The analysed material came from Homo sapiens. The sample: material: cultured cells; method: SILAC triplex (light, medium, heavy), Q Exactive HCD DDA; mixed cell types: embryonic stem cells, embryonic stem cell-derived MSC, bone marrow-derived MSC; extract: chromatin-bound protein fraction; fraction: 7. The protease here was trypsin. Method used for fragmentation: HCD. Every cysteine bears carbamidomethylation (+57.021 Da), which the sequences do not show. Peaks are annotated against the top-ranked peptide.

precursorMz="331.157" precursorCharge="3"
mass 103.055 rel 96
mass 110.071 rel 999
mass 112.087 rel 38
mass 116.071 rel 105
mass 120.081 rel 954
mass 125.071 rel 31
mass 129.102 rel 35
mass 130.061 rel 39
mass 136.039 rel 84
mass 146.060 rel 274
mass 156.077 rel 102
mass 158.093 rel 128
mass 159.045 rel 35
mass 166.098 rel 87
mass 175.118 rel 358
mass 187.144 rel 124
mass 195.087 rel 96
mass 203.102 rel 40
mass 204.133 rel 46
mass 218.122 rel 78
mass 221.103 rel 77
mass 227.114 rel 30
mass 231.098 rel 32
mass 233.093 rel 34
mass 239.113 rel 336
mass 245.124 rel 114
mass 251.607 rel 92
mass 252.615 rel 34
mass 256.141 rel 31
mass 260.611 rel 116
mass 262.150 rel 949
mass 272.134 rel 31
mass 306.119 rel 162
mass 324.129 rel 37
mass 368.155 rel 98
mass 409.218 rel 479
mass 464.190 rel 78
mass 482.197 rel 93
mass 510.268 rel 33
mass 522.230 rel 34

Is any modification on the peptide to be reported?
No modification to report.

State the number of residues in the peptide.
It contains 8 residues.

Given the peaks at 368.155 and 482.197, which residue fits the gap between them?
Taking the difference yields 114.042, in agreement with asparagine (N), residue mass 114.043.

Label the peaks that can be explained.
110.071 -> Imm-H | 120.081 -> Imm-F | 262.150 -> y2 | 409.218 -> y3 | 175.118 -> y1 | 239.113 -> b2 | 158.093 -> y1-NH3 | 245.124 -> y2-NH3 | 368.155 -> b3 | 482.197 -> b4 | 464.190 -> b4-H2O | 221.103 -> b2-H2O | 203.102 -> internal-TE-CO | 112.087 -> Imm-R-NH3 | 233.093 -> b4-NH3²⁺ | 510.268 -> y4 | 231.098 -> internal-TE

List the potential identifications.
HTENTFSR
Reliability: 99%

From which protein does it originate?
Caldesmon (CALD1, Q05682), residues 505 to 512.

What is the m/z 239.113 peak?
m/z 239.113 = b2; the first 2 residues (HT), charge 1+.

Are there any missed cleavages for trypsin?
No, none.

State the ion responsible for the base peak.
m/z 110.071 is Imm-H: the immonium ion of histidine.